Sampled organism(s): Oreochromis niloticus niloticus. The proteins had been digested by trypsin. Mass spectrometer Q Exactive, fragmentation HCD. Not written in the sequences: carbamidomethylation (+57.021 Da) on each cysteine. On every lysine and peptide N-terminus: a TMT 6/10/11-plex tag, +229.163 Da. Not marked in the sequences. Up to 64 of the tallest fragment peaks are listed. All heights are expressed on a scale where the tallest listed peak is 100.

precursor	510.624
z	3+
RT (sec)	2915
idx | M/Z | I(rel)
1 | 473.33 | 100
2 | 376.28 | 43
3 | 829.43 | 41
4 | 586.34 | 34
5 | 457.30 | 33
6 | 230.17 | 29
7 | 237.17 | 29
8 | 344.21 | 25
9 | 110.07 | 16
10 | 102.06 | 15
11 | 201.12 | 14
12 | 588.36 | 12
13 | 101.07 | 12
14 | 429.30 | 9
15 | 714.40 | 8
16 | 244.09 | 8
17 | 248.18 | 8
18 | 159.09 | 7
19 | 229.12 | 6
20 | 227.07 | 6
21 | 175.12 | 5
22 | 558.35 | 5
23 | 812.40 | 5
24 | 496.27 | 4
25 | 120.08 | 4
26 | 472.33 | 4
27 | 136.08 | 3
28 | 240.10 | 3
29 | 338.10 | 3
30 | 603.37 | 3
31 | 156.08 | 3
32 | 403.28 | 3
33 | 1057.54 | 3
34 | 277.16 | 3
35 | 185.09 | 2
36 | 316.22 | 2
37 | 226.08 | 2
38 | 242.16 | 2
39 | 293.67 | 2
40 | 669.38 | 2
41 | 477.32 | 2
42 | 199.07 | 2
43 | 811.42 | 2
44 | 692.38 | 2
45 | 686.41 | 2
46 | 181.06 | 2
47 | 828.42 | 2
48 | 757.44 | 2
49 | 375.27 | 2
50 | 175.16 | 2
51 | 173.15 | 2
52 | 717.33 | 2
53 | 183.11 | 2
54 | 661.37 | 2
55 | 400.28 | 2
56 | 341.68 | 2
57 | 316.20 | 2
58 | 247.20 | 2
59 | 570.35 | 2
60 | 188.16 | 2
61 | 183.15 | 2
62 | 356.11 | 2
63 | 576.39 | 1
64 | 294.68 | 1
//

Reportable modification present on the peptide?
Modifications to report: none.

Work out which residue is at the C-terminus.
K, that is, lysine.

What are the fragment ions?
473.33 y2 | 376.28 y1 | 829.43 b5 | 586.34 b3 | 457.30 b2 | 230.17 tag ion | 237.17 y2²⁺ | 344.21 b1 | 102.06 Imm-E | 201.12 internal DI-CO | 588.36 y3 | 101.07 Imm-Q | 429.30 a2 | 714.40 b4 | 244.09 internal QD | 229.12 internal DI | 558.35 a3 | 812.40 b5-NH3 | 1057.54 b7 | 316.22 a1 | 811.42 b5-H2O | 686.41 a4 | 570.35 y3-H2O | 294.68 y3²⁺

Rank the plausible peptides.
- NLEQDIDPK - 99%

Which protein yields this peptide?
Kallikrein-2 (LOC100699202, I3KCL4), residues 100 to 108.

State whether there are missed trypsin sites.
Missed cleavages: none.

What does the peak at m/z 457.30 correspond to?
m/z 457.30 is labelled b2, which refers to the first 2 residues (NL), charge 1+.